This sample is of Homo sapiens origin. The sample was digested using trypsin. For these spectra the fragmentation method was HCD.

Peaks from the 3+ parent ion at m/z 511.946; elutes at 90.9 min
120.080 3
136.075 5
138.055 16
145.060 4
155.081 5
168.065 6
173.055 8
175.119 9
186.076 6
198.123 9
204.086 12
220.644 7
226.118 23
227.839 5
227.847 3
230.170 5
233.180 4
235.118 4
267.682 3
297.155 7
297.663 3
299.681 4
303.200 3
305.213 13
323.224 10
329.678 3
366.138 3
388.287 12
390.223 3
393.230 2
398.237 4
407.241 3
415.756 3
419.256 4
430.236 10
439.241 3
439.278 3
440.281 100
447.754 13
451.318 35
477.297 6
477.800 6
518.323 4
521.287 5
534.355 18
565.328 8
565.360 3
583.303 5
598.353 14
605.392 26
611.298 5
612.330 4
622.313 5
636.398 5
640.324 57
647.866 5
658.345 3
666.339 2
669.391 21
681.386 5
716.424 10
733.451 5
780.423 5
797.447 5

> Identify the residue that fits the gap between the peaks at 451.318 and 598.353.
It works out to 147.035, which fits methionine (M) with oxidation (residue mass 147.035).

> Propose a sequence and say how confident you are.
#1 [TMTpro]-GDYPQAM[Oxidation]K[TMTpro] [0.99]

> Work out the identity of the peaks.
136.075 immonium Y; 267.682 y2-CH4SO++; 297.155 internal PQA; 299.681 y2++; 305.213 tag ion; 415.756 y5-CH4SO++; 439.241 y5-NH3++; 447.754 y5++; 451.318 y1; 534.355 y2-CH4SO; 598.353 y2; 605.392 y3-CH4SO; 612.330 a3; 622.313 b3-H2O; 640.324 b3; 669.391 y3; 733.451 y4-CH4SO; 780.423 y4-NH3; 797.447 y4

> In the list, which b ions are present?
b3.

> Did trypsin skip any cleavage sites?
No site was missed.

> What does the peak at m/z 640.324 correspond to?
What appears at m/z 640.324 is b3, namely the first 3 residues (GDY), charge 1+.